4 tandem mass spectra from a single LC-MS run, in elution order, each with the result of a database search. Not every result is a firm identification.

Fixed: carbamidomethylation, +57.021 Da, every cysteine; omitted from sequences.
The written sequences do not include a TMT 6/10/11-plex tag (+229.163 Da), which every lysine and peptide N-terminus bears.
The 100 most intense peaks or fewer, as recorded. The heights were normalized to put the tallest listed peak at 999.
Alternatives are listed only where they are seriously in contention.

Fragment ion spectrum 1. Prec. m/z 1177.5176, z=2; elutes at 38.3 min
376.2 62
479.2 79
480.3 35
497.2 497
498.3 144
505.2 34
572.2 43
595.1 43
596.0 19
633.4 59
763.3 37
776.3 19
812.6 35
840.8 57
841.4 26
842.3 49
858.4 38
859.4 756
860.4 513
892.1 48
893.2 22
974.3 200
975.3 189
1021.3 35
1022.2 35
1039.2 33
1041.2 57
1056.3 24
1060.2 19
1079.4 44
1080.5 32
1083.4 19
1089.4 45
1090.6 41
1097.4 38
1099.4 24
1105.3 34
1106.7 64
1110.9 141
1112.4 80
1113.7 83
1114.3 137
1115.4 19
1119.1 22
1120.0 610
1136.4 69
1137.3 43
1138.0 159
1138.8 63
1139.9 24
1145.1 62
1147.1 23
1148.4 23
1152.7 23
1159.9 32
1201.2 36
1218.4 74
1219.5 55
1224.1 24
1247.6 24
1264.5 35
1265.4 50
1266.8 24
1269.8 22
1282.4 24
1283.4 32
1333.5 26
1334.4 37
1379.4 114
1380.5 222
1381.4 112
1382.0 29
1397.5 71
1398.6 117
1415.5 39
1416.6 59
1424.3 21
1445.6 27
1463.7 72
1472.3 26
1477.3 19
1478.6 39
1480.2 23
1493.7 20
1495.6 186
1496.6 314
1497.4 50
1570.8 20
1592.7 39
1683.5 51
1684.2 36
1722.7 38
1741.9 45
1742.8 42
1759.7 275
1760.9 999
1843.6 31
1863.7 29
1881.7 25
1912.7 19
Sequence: PST[+79.9663]PAEEDEDDPEQEK (fair) / PS[+79.9663]TPAEEDEDDPEQEK (speculative)
The fragments leave the site open.
Neutral mass: 2353.021 Da
Peak annotations for the first candidate:
376.2	y1
497.2	b3-H3PO4
498.3	b3-H3PO4 M+1
505.2	y2
595.1	b3
596.0	b3 M+1
633.4	y3
763.3	b5
841.4	y5-H2O
842.3	y5-NH3
859.4	y5
860.4	y5 M+1
974.3	y6
1021.3	b7
1089.4	y7
1136.4	b8
1137.3	b8 M+1
1218.4	y8
1219.5	y8 M+1
1265.4	b9
1282.4	b10-H3PO4
1333.5	y9
1380.5	b10
1381.4	b10 M+1
1397.5	b11-H3PO4
1495.6	b11
1592.7	b12
1759.7	y13

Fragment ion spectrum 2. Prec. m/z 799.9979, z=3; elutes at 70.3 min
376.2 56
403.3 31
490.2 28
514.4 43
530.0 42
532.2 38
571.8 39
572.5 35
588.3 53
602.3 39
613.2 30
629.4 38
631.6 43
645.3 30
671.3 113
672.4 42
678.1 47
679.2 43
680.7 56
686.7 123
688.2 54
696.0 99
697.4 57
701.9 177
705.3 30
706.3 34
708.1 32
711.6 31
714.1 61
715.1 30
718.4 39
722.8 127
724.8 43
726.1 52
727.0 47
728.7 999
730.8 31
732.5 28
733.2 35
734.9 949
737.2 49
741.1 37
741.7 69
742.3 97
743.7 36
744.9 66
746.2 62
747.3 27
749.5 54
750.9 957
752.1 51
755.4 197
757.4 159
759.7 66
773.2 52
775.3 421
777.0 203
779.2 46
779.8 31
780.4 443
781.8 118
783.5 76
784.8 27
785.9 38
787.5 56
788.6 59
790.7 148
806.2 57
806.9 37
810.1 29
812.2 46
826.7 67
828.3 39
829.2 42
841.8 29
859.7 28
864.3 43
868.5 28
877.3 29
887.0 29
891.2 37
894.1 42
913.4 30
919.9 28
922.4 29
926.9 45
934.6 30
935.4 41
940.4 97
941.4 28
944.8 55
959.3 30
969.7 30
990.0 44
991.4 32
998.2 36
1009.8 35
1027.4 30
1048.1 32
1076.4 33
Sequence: DNLVS[+79.9663]SIHT[+79.9663]DDS[+79.9663]LEVER (tentative) / DNLVSS[+79.9663]IHT[+79.9663]DDS[+79.9663]LEVER (tentative)
The fragments leave the site open.
Neutral mass: 2396.972 Da
Peak annotations for the first candidate:
403.3	y3
645.3	y5
671.3	b4
672.4	b4 M+1
780.4	y12++
940.4	b7-H3PO4
941.4	b7-H3PO4 M+1

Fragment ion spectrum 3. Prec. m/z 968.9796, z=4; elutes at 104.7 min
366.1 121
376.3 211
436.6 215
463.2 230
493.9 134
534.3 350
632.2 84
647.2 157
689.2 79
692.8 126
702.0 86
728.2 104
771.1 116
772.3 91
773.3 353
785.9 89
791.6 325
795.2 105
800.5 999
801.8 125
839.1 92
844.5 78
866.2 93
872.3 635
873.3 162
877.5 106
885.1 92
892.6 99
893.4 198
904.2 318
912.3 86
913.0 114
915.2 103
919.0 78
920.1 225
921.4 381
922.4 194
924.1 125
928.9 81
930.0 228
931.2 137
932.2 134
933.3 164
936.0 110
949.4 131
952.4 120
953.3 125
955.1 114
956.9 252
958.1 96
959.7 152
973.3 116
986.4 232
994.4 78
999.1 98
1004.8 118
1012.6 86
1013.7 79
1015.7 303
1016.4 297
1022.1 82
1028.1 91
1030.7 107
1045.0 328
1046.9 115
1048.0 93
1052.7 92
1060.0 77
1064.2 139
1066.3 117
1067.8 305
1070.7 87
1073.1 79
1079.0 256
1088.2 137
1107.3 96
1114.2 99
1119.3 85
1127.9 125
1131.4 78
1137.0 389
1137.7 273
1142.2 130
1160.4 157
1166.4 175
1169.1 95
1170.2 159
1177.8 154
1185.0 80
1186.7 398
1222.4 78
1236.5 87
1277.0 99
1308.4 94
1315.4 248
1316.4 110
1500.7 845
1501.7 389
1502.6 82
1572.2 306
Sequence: MGITGNTS[+79.9663]PFGQPFSQAGGQPMGATGVNPQLASK with an M+1 precursor (fair) / MGITGNT[+79.9663]SPFGQPFSQAGGQPMGATGVNPQLASK with an M+1 precursor (speculative) / MGITGNTSPFGQPFS[+79.9663]QAGGQPMGATGVNPQLASK with an M+1 precursor (speculative)
The fragments leave the site open.
Neutral mass: 3871.889 Da (M+1 peak)
Peak annotations for the first candidate:
376.3	y1
463.2	y2
493.9	y7++
534.3	y3
632.2	b4
647.2	y4
689.2	b5
800.5	y14++
872.3	y6
873.3	y6 M+1
904.2	b7
921.4	y17++
956.9	y18++
973.3	b8-H3PO4
986.4	y7
1015.7	b17++
1073.1	b19++
1088.2	b20-H3PO4++
1137.0	b20++
1186.7	y22++
1315.4	b10
1316.4	b10 M+1
1500.7	b28++ or b12

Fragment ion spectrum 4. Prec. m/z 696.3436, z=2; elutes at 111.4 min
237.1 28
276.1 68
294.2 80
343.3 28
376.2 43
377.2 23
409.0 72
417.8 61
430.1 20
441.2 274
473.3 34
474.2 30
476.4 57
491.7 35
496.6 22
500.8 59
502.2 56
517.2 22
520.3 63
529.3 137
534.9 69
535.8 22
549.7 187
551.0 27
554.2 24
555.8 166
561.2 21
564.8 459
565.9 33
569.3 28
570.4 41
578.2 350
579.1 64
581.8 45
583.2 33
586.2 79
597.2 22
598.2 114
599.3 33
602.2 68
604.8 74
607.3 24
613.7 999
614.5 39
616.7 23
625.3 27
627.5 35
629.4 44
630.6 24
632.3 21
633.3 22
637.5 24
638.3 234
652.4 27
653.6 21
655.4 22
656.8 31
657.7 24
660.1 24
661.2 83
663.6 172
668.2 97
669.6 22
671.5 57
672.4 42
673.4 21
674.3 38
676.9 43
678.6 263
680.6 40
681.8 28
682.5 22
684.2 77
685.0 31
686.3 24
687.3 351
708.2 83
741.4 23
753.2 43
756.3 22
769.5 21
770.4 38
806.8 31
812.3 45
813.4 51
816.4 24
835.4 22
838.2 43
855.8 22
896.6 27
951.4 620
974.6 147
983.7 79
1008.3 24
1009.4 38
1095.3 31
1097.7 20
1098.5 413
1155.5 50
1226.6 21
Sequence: LSSS[+79.9663]PGLFGAF (fair) / LSS[+79.9663]SPGLFGAF (speculative)
The fragments leave the site open.
Neutral mass: 1390.673 Da
Peak annotations for the first candidate:
237.1	y2
276.1	y3-H2O
294.2	y3
343.3	b1
430.1	b2
441.2	y4
517.2	b3
554.2	y5
586.2	b4-H3PO4
684.2	b4
685.0	b4 M+1
687.3	precursor-H2O++
708.2	y7
951.4	b7 or y10-H3PO4
1098.5	b8
1155.5	b9
1226.6	b10

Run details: Sample species: Homo sapiens. The sample: strain: HEK293T; material: cells; extract: phosphopeptide enrichment (Fe-NTA); fraction: 1. Enzyme used for proteolysis: trypsin. Run on Orbitrap Fusion Lumos, fragmented with CID. Expect fragment mass errors of up to 0.5 m/z.